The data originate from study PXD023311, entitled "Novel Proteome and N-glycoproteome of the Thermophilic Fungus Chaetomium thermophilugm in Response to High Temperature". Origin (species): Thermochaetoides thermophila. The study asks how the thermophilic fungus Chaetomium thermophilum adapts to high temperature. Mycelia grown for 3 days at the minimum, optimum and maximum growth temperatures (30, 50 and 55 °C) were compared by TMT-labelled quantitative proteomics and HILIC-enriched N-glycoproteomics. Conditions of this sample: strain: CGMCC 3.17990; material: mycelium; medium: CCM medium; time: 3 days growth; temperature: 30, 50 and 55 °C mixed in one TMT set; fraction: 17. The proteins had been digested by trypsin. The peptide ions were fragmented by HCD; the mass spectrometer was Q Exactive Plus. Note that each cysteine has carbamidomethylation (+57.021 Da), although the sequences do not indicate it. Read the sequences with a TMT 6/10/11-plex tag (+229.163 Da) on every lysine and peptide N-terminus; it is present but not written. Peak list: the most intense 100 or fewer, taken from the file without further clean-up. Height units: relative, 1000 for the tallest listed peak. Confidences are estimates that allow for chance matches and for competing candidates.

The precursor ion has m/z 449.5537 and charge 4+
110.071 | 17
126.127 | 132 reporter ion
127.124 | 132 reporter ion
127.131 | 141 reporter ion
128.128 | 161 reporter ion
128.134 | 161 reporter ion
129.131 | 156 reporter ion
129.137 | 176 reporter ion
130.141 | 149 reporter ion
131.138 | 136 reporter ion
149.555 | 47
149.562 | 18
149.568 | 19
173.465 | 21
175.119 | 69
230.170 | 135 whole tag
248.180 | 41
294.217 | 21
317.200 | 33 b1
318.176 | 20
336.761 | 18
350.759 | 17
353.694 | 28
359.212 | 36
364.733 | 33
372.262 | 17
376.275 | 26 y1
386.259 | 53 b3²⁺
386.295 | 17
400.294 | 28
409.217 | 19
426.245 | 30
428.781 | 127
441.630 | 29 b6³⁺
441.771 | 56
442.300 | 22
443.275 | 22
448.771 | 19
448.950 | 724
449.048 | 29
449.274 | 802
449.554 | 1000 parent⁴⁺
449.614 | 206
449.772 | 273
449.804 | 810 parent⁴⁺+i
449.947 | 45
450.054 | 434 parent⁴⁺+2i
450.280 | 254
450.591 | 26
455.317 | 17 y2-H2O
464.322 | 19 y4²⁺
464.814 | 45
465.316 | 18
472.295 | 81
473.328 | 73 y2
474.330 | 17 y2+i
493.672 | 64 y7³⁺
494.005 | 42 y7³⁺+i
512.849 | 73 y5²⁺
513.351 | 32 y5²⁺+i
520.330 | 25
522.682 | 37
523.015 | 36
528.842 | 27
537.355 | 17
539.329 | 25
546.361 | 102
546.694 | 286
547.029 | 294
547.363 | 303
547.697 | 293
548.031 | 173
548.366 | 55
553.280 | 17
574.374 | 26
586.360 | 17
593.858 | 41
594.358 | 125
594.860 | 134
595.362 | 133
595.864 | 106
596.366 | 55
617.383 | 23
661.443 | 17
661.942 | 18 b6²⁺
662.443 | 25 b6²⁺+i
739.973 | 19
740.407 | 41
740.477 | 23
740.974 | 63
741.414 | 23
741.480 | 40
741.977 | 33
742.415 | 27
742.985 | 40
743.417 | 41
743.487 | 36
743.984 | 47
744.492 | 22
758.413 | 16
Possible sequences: {"SPKPPKPK": "90%"}
Modified residues: only the fixed ones
Error: -2.5 ppm
Bonds covered: 5 of 7
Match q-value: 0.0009
From protein: Putative mitochondrial fusion protein (CTHT_0025000, G0S5P5)
Protein positions: 183-190
Taxon: Chaetomium thermophilum